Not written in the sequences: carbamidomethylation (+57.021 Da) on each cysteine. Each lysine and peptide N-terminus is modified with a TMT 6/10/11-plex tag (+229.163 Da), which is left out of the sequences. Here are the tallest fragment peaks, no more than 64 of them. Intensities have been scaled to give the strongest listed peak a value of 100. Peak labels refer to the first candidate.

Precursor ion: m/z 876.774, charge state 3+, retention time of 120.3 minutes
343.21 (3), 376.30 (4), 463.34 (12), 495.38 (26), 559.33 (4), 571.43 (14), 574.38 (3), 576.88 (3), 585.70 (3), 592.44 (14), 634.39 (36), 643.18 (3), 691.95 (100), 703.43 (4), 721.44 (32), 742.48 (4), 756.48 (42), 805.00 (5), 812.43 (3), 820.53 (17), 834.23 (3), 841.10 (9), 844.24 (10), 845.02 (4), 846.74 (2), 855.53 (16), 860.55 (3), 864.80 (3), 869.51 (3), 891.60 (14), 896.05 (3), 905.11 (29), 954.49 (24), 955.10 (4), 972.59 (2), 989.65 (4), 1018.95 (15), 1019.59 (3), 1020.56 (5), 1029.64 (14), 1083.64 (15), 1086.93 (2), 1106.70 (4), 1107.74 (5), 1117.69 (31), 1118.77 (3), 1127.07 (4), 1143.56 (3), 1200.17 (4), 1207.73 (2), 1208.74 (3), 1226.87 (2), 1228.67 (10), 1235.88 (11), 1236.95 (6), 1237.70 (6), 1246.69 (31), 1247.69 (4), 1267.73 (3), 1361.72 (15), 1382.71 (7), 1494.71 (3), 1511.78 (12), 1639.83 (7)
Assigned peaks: y1 +K = 376.30 | y2 +S = 463.34 | y3 +E = 592.44 | y4 +E = 721.44 | y5 +V = 820.53 | y6 +A = 891.60 | y7 +E = 1020.56 | y8 +P = 1117.69 | y8++ = 559.33 | y9 +E = 1246.69 | y10 +D = 1361.72 | y12 +YD = 1639.83 | y15++ +RFD = 1029.64 | y17++ +LD = 1143.56 | b1 +L = 343.21 | b3 +LD = 571.43 | b6 +RFD = 989.65 | b6++ = 495.38 | b7++ +Y = 576.88 | b8 +D = 1267.73 | b8++ = 634.39 | b9 +D = 1382.71 | b9++ = 691.95 | b10 +E = 1511.78 | b10++ = 756.48 | b11++ +P = 805.00 | b13++ +EA = 905.11 | b14++ +V = 954.49 | b15++ +E = 1018.95 | b16++ +E = 1083.64 | b17++ +S = 1127.07 | y3-H2O = 574.38 | y4-H2O = 703.43 | y9-H2O = 1228.67 | b6-NH3 = 972.59 | b10-NH3 = 1494.71 | b12-H2O++ = 860.55 | b13-H2O++ = 896.05 | y8 iso1 = 1118.77 | y9 iso1 = 1247.69
Best candidate: LLDRFDYDDEPEAVEESK
Probability: 0.99
Lower-ranked matches: none found
Mods: only the fixed ones; Explained intensity: 83%; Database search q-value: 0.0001; Protein match: SR-related and CTD-associated factor 4 (SCAF4, O95104); Observed mass: 2627.300 Da

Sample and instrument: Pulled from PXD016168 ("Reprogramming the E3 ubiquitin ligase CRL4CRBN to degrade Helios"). The sample comes from Homo sapiens. Experimental condition: run type: fraction series; strain: Jurkat; material: cells; health: T-cell acute lymphoblastic leukemia cell line; time: 4 hours; tmt channels: vehicle (DMSO) x3, ALV1 1 µM, ALV2 1 µM; fraction: 8. Peptides were generated by digestion with trypsin. Fragmentation was carried out by CID, with Orbitrap Fusion Lumos as the instrument. Fragment tolerance: 0.5 m/z.